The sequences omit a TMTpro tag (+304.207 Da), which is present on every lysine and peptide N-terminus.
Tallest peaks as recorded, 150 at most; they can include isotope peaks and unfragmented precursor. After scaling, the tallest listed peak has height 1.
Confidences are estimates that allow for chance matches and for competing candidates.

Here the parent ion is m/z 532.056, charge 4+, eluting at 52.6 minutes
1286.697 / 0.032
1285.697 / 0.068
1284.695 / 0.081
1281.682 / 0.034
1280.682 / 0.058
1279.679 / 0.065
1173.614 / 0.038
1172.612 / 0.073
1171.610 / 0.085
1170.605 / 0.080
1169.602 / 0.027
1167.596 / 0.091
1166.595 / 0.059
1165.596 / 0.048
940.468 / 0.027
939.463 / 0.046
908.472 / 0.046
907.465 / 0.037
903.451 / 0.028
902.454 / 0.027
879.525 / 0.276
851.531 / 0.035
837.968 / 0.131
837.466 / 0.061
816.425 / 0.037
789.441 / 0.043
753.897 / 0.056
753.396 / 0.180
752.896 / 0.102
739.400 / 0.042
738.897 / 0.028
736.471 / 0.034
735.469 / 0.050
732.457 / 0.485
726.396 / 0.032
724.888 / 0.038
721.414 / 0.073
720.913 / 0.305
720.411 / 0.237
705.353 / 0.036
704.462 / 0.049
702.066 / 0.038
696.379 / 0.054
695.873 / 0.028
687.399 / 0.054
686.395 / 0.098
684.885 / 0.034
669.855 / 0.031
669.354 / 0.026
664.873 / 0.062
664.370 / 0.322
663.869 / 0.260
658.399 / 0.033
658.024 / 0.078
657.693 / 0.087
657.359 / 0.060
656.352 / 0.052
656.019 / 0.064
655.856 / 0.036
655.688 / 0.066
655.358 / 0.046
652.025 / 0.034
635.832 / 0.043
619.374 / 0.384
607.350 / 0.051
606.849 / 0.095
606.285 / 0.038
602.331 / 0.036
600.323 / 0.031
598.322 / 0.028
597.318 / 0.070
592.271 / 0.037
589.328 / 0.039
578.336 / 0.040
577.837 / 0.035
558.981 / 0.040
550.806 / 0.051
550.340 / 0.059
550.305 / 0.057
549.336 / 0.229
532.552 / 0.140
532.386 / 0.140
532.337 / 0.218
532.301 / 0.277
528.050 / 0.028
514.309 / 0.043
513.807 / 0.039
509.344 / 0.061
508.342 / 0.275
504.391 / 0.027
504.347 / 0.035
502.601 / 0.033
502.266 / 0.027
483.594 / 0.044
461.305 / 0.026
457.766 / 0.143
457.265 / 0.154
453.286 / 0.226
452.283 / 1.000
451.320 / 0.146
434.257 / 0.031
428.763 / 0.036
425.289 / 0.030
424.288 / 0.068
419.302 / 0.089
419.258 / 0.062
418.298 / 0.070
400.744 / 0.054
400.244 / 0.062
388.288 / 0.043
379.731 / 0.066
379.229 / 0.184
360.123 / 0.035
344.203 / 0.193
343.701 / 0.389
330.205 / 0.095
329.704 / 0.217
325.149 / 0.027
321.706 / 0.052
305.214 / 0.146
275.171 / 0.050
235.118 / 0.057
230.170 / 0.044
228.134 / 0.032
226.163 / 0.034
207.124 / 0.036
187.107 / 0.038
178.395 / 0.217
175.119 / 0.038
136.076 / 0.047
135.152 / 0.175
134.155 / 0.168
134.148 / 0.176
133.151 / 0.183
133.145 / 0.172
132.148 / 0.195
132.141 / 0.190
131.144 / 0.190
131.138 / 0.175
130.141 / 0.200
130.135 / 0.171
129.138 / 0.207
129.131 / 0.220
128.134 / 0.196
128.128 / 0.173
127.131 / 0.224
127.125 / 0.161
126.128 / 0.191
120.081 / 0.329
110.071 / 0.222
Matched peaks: 110.071: imm H, 120.081: imm F, 126.128: reporter, 127.125: reporter, 127.131: reporter, 128.128: reporter, 128.134: reporter, 129.131: reporter, 129.138: reporter, 130.135: reporter, 130.141: reporter, 131.138: reporter, 131.144: reporter, 132.141: reporter, 132.148: reporter, 133.145: reporter, 133.151: reporter, 134.148: reporter, 134.155: reporter, 135.152: reporter, 207.124: int PH-CO, 226.163: y1^2, 228.134: int LN, 235.118: int PH, 305.214: tag ion, 343.701: b3^2, 344.203: b3^2+i, 400.244: b4^2, 400.744: b4^2+i, 424.288: a1, 425.289: a1+i, 451.320: y1, 452.283: b1, 453.286: b1+i, 457.265: b5^2, 457.766: b5^2+i, 508.342: y2, 509.344: y2+i, 513.807: b6^2, 514.309: b6^2+i, 549.336: b2, 550.305: y8^2, 550.340: b2+i, 550.806: y8^2+i, 577.837: b7^2, 578.336: b7^2+i, 606.849: y9^2, 607.350: y9^2+i, 655.358: y10-NH3^2, 655.856: y10-NH3^2+i, 656.352: y10-NH3^2+2i, 658.399: a3, 663.869: y10^2, 664.370: y10^2+i, 664.873: y10^2+2i, 686.395: b3, 687.399: b3+i, 695.873: b9^2, 720.411: y11^2, 720.913: y11^2+i, 721.414: y11^2+2i, 735.469: y5, 736.471: y5+i, 752.896: b11^2, 753.396: b11^2+i, 753.897: b11^2+2i, 837.466: y13^2
Top candidate: FPHLNIQVDGGLGK with a sodium ion in place of a proton (+21.982 Da) (unlocalised) (probable, 90%)
Source protein: Ribulose-phosphate 3-epimerase (RPE1, P46969)
Residues: 177-190

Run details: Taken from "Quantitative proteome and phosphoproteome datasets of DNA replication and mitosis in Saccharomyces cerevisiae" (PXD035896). Source species: Saccharomyces cerevisiae. Sample details: strain: W303; material: cells; genotype: wild type; medium: YEPD (yeast extract, peptone, glucose); method: TMT isobaric labelling. Enzyme used for proteolysis: trypsin. The spectra were recorded with HCD fragmentation.